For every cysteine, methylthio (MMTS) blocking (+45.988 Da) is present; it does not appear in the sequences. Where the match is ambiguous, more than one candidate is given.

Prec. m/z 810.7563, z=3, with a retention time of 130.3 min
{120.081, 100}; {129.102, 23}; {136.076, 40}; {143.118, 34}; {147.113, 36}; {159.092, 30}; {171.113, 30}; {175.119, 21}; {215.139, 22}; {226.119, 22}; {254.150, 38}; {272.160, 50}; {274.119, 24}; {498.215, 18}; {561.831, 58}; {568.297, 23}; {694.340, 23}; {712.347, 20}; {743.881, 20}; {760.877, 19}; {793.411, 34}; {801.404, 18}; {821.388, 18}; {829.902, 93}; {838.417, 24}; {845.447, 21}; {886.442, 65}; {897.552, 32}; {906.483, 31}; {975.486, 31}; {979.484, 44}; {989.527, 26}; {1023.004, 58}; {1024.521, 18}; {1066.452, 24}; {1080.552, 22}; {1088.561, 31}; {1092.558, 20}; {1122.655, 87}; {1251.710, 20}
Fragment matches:
129.102	y1-18
143.118	a2
147.113	y1
159.092	Imm-W
171.113	b2
215.139	int(LT)
254.150	b3-18
272.160	b3
274.119	int(SW)
743.881	y14^2+
801.404	y15^2+
821.388	y8-17
829.902	y16^2+
838.417	y8
886.442	y17^2+
975.486	y9
979.484	y18^2+
1023.004	y19^2+
1088.561	y10
Assignment: GLTLSWIGDGNNILHSIMMSAAK with an M+1 precursor
Posterior probability: 90%
Modifications: none
Elemental formula: C106H173N29O32S2
Share of listed intensity explained: 50%
Cleavages seen: 12 of 22

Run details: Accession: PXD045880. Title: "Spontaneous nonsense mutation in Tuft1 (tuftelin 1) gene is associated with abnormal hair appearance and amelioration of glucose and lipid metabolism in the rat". This sample is of Rattus norvegicus origin. Recorded for this sample: strain: BXH6 recombinant inbred; material: liver; genotype: Tuft1 nonsense mutant. The digesting enzyme was trypsin. Acquisition details: instrument Orbitrap Exploris 480, fragmentation HCD.